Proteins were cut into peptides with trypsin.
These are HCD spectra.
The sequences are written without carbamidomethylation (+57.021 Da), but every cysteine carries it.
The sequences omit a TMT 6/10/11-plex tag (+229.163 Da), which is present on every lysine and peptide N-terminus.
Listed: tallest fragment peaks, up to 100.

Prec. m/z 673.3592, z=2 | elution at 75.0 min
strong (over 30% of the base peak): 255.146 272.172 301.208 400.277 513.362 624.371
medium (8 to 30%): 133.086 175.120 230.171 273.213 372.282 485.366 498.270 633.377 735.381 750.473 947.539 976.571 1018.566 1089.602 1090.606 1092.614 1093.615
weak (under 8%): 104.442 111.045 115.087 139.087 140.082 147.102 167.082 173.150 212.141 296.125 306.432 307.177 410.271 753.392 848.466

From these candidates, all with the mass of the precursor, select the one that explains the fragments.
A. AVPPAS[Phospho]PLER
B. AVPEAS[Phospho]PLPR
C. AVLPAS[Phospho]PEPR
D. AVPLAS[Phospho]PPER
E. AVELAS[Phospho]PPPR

C, peptide AVLPAS[Phospho]PEPR. Matched b and y ions by option: 3 for A, 4 for B, 6 for C, 4 for D and 4 for E.

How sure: almost certain, 99%
Matched peaks:
272.17	y2
624.37	parent-H3PO4++
513.36	b3
400.28	b2
301.21	b1
255.15	y2-NH3
230.17	whole tag
498.27	y4
735.38	y7-H3PO4
175.12	y1
750.47	b6-H3PO4
372.28	a2
485.37	a3
976.57	b8-H3PO4
273.21	a1
947.54	y9-H3PO4
848.47	y8-H3PO4